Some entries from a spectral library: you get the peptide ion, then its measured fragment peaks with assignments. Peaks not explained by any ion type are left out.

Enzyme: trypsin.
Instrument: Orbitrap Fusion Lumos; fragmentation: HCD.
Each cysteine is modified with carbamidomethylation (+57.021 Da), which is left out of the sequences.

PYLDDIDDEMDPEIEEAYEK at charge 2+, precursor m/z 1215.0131
129.103 → 0.33 y1-H2O
130.087 → 0.11 y1-NH3
136.076 → 0.62 Y immonium
147.113 → 0.21 y1
199.108 → 0.16 int(PE-CO)
201.124 → 0.20 int(LD-CO)
215.139 → 0.12 int(EI-CO)
227.103 → 0.43 int(PE)
229.119 → 0.15 int(LD)
233.129 → 1.00 a2
241.082 → 0.11 int(EE-H2O)
243.134 → 0.15 int(EI)
245.078 → 0.12 int(DE)
258.145 → 0.18 y2-H2O
259.093 → 0.17 int(EE)
261.124 → 0.96 b2
276.155 → 0.16 y2
340.187 → 0.21 int(PEI)
344.146 → 0.25 int(LDD)
374.208 → 0.16 b3
439.220 → 0.25 y3
469.229 → 0.16 int(PEIE)
489.236 → 0.46 b4
507.209 → 0.12 int(YLDD)
510.258 → 0.28 y4
586.253 → 0.14 b5-H2O
598.273 → 0.14 int(PEIEE)
604.263 → 0.57 b5
639.300 → 0.28 y5
669.312 → 0.18 int(PEIEEA)
768.340 → 0.29 y6
832.374 → 0.22 b7
881.426 → 0.17 y7
947.399 → 0.14 b8
1107.522 → 0.98 y9
1222.547 → 0.18 y10
1322.510 → 0.27 b11
1353.587 → 0.14 y11
Conf.: high, 90%

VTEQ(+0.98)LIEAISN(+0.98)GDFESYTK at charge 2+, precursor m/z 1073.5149
120.081 → 0.36 F immonium
129.103 → 0.21 y1-H2O
136.076 → 1.00 Y immonium
147.113 → 0.14 y1
173.129 → 0.27 a2
183.113 → 0.25 b2-H2O
201.087 → 0.13 int(EA)
201.124 → 0.38 b2
213.087 → 0.21 int(TE-H2O)
215.139 → 0.14 int(Q(+0.98)L-CO)
231.098 → 0.38 int(TE)
241.082 → 0.14 int(EQ(+0.98)-H2O)
243.134 → 0.26 int(Q(+0.98)L)
248.161 → 0.21 y2
259.093 → 0.35 int(EQ(+0.98))
312.156 → 0.30 b3-H2O
314.171 → 0.13 int(IEA)
342.130 → 0.26 int(TEQ(+0.98)-H2O)
360.140 → 0.48 int(TEQ(+0.98))
372.177 → 0.23 int(EQ(+0.98)L)
411.224 → 0.20 y3
459.210 → 0.38 b4
473.225 → 0.42 int(TEQ(+0.98)L)
498.257 → 0.47 y4
544.300 → 0.15 a5
554.284 → 0.15 b5-H2O
572.295 → 0.26 b5
627.299 → 0.20 y5
774.369 → 0.34 y6
946.418 → 0.38 y8
1061.444 → 0.19 y9
1148.475 → 0.66 y10
1261.557 → 0.28 y11
1332.599 → 0.26 y12
1461.641 → 0.32 y13
1574.719 → 0.16 y14
Conf.: very high, 99%